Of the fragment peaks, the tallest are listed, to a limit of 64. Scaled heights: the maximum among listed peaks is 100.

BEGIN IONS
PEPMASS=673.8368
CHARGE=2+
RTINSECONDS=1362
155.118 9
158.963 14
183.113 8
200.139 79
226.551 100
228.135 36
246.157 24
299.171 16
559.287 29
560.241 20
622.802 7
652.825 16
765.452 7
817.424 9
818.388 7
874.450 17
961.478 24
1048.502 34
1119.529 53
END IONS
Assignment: NIASSGGTANIDAR
Confidence: 90%
Modified residues: none | Precursor error: +0.3 ppm | Bond coverage: 6 of 13 | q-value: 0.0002
Peak labels: a2 = 200.139 | b2 = 228.135 | y2 = 246.157 | b3 = 299.171 | y8 = 817.424 | y9 = 874.450 | y10 = 961.478 | y11 = 1048.502 | y12 = 1119.529

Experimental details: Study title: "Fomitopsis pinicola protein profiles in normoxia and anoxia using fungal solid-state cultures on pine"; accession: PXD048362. The sample under study is from Fomitopsis pinicola. Enzyme used for proteolysis: trypsin. Run on Orbitrap Exploris 480.